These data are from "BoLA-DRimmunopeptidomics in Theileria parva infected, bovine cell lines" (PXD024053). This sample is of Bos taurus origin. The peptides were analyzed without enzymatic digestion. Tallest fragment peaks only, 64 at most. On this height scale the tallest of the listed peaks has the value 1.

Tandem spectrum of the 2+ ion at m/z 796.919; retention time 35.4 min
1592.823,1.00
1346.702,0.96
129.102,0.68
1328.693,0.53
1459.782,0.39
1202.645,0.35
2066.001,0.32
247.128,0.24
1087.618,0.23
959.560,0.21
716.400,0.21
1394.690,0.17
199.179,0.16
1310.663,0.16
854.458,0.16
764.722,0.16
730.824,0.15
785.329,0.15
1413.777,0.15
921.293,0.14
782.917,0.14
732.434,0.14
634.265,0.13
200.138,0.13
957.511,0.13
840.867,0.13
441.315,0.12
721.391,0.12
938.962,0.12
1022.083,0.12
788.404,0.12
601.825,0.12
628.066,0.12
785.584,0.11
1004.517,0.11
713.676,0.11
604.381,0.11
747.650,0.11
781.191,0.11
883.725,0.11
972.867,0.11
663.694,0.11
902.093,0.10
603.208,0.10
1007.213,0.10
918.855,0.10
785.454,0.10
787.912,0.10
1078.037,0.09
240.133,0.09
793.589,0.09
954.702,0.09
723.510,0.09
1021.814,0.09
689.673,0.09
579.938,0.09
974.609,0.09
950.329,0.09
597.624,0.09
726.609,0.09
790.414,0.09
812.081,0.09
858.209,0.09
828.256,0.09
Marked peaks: y2 +LD (247.13), y6 (634.27), b2 +AK (200.14), b4 +KI (441.32), b5 +Y (604.38), b6 +Q (732.43), b8 +NI (959.56), b9 +Q (1087.62), b10 +D (1202.65), b10++ (601.83), b12 +GS (1346.70), b13 +L (1459.78), b12-H2O (1328.69), b13-H2O++ (721.39), precursor-H2O++ (787.91), precursor-NH3++ (788.40), precursor (1592.82)
Candidates, best first:
1. AKKIYQNIQDGSLD, probability 0.99
Modified residues: none | Calculated mass: 1591.8206 Da | Matched intensity: 45% | Organism: Bos taurus | Order not fixed by the main ion series: A1-K2, K3-I4, N7-I8, G11-S12